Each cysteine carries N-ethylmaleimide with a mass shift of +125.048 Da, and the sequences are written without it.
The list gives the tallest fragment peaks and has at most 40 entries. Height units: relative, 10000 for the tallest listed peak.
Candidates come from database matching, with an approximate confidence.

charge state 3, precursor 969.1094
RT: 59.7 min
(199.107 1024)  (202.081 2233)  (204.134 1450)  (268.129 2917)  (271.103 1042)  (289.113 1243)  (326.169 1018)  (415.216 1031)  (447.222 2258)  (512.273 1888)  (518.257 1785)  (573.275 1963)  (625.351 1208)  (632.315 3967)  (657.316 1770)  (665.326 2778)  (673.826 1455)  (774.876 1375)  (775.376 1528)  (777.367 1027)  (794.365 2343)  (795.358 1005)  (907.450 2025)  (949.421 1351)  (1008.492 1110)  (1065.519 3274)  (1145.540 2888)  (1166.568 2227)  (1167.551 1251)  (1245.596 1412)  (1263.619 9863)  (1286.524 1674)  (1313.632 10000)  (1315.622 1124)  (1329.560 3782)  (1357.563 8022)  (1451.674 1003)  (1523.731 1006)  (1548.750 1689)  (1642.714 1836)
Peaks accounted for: 199.107: int(TP); 202.081: b2; 204.134: y2; 271.103: b3-H2O; 289.113: b3; 447.222: y5; 518.257: y6; 632.315: y13(2+); 665.326: y7; 673.826: y14-H2O(2+); 774.876: y16(2+); 775.376: y16(2+)+i; 794.365: y8; 907.450: y9; 949.421: b18(2+); 1008.492: y10; 1065.519: y11; 1166.568: y12; 1245.596: y13-H2O; 1263.619: y13; 1286.524: b11; 1329.560: a12; 1357.563: b12; 1451.674: y15; 1548.750: y16; 1642.714: b15
Candidate peptides:
1. SNSFSDEREFSAPSTPTGTLEFAGGEGK (firm)
Modified residues: none
Molecular formula: C124H185N33O48
Error: +0.5 ppm
Cleavages seen: 15 of 27
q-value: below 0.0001

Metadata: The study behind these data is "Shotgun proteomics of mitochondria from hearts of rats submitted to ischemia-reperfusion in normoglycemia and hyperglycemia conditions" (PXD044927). organism=Rattus norvegicus. Sample conditions: material: cardiac mitochondria; treatment: ex vivo ischemia-reperfusion; medium: hyperglycemic Krebs-Henseleit buffer. Proteolysis was carried out with trypsin. Mass spectrometer used: Q Exactive HF.